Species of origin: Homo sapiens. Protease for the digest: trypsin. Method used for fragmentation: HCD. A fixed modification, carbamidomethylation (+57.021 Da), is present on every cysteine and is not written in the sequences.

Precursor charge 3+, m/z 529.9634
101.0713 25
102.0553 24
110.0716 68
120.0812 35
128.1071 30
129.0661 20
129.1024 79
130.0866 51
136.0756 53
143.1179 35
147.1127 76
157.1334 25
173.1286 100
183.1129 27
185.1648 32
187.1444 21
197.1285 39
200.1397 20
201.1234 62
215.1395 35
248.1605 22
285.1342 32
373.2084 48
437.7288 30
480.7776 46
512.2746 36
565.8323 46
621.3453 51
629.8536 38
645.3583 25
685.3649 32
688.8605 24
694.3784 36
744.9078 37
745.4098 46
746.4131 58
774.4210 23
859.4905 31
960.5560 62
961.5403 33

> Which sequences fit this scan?
VTEQGITLTDVQRK
Assignment confidence: 99%

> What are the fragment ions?
101.0713 (immonium Q), 102.0553 (immonium E), 129.1024 (y1-H2O), 130.0866 (y1-NH3), 147.1127 (y1), 173.1286 (a2), 183.1129 (b2-H2O), 187.1444 (internal IT-CO), 197.1285 (internal IT-H2O), 201.1234 (b2), 215.1395 (internal IT), 480.7776 (y8 2+), 565.8323 (y10 2+), 621.3453 (y11-NH3 2+), 629.8536 (y11 2+), 645.3583 (y5), 685.3649 (y12-H2O 2+), 694.3784 (y12 2+), 744.9078 (y13 2+), 745.4098 (y13 2+ isotope), 746.4131 (y6), 859.4905 (y7), 960.5560 (y8)

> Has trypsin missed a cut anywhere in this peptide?
1, namely after R13.

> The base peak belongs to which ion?
That's a2 at m/z 173.1286, in other words the first 2 residues (VT), charge 1+, minus CO.